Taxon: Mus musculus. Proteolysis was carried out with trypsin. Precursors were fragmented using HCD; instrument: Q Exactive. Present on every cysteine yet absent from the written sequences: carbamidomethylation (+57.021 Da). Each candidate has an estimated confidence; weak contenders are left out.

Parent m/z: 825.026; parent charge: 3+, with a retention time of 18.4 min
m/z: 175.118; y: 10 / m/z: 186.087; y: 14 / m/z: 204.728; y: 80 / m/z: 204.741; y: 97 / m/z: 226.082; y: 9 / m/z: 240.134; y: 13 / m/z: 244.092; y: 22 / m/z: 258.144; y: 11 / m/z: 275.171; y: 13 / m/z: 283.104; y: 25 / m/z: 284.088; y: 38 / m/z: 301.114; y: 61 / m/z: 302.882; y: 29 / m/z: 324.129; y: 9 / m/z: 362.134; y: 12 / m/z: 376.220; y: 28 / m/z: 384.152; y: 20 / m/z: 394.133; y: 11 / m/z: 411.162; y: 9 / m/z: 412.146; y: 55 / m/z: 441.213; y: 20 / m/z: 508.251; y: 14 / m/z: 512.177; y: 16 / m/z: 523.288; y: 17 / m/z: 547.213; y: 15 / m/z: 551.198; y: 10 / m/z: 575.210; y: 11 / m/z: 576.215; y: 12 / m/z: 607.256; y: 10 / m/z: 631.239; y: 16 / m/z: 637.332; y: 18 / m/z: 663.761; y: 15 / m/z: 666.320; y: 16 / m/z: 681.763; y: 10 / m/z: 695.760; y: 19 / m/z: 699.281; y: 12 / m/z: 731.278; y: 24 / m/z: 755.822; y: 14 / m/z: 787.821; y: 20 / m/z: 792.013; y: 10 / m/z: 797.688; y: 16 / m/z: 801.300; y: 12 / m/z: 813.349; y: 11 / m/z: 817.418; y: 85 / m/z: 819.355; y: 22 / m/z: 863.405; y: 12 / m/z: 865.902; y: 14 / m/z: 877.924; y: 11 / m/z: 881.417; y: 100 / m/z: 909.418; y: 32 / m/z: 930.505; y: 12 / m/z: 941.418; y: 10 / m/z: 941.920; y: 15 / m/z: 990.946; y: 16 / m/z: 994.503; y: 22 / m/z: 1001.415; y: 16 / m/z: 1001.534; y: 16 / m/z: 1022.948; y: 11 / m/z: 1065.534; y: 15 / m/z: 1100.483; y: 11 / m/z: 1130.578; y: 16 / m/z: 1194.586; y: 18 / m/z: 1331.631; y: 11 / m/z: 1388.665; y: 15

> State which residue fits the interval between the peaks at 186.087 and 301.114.
Observed 115.027, residue mass 115.027, matched to aspartate (D).

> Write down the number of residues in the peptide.
Peptide length = 21 residues.

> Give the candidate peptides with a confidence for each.
QGDQYSCM[Oxidation]VGHEALPM[Oxidation]NFTQK
Confidence: near certain
Close rivals: none

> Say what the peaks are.
| m/z | ion |
|---|---|
| 275.171 | y2+ |
| 376.220 | y3+ |
| 523.288 | y4+ |
| 637.332 | y5+ |
| 881.417 | y7+ |
| 441.213 | y7++ |
| 994.503 | y8+ |
| 1065.534 | y9+ |
| 1194.586 | y10+ |
| 1331.631 | y11+ |
| 666.320 | y11++ |
| 1388.665 | y12+ |
| 941.418 | y16++ |
| 1022.948 | y17++ |
| 186.087 | b2+ |
| 301.114 | b3+ |
| 258.144 | y2-NH3+ |
| 817.418 | y7-CH4SO+ |
| 863.405 | y7-H2O+ |
| 930.505 | y8-CH4SO+ |
| 1130.578 | y10-CH4SO+ |
| 909.418 | y16-CH4SO++ |
| 990.946 | y17-CH4SO++ |
| 283.104 | b3-H2O+ |
| 284.088 | b3-NH3+ |
| 411.162 | b4-H2O+ |
| 412.146 | b4-NH3+ |
| 575.210 | b5-NH3+ |
| 631.239 | b11-H2O++ |
| 695.760 | b12-H2O++ |
| 731.278 | b13-H2O++ |
| 787.821 | b14-H2O++ |
| 819.355 | p-NH3+++ |
| 244.092 | int DQ |
| 324.129 | int GHE |
| 607.256 | int PM[Oxidation]NFT |
| 941.920 | y16++ iso1 |

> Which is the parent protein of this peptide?
Ig alpha chain C region (P01878), residues 298 to 318 (not unique: other genes encoding it, 5).

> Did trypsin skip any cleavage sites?
It has none.

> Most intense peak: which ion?
Peak at m/z 881.417, assigned y7+: the last 7 residues (PMNFTQK), charge 1+.